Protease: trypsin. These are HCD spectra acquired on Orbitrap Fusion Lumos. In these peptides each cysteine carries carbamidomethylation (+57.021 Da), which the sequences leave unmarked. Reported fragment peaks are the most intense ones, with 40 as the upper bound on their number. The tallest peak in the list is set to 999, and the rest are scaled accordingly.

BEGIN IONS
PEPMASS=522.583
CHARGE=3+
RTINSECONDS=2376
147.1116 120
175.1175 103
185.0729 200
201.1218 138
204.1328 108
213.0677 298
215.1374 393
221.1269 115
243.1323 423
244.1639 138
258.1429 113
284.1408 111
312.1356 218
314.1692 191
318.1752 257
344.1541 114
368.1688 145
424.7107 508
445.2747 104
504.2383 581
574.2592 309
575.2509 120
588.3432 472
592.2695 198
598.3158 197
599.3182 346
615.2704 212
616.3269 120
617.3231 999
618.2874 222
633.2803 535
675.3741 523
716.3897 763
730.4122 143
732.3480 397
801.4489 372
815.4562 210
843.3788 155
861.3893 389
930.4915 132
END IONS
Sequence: FTGANTLEVEGENGK, 0.99
Modified residues: none
Calculated monoisotopic mass: 1564.7369 Da
Intensity explained: 31%
Cleavages seen: 8 of 14
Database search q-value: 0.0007
Observed mass: 1564.727 Da
Peak identities:
147.1116,y1
204.1328,y2
221.1269,a2
318.1752,y3
344.1541,int(TGAN)
504.2383,y5
574.2592,b6-H2O
592.2695,b6
615.2704,y6-H2O
633.2803,y6
732.3480,y7
843.3788,y8-H2O
861.3893,y8